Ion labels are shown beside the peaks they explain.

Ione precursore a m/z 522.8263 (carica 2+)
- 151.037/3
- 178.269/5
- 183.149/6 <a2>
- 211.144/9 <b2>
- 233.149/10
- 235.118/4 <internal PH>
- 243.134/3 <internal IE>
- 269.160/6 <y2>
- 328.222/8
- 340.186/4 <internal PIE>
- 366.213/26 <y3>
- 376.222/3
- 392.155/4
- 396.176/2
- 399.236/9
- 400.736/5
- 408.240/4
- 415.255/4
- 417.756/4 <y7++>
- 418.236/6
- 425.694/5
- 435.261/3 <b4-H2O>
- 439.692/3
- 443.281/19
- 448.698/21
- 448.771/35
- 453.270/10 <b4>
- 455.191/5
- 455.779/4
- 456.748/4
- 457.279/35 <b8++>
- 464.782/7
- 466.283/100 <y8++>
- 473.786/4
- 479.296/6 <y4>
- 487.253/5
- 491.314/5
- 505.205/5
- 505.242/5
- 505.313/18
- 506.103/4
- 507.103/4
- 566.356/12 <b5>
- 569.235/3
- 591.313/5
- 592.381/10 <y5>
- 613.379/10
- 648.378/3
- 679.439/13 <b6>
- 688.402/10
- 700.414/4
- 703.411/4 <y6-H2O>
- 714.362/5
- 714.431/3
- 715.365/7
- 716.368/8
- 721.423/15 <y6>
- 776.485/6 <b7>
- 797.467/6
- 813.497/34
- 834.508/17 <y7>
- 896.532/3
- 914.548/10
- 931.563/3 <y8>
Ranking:
1. IPIELIPHI | 99%
Molecular formula: C51H85N11O12
Error: +0.1 ppm
Explained intensity: 47%
Organism: Homo sapiens
Order not fixed by the main ion series: none

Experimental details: Sample: Homo sapiens. The study implements ion mobility timsTOF mass spectrometry for immunopeptidomics of HLA-presented peptides and compares it with orbitrap-based immunopeptidomics on benign and malignant primary samples of solid tissue and hematological origin. Benign tissue immunopeptidomes were used to build reference databases and to identify tumor antigens. Conditions of this sample: extract: HLA ligand immunoaffinity purification; method: Orbitrap Fusion Lumos DDA. No enzymatic digestion preceded the measurement of these peptides. MS/MS fragmentation: CID.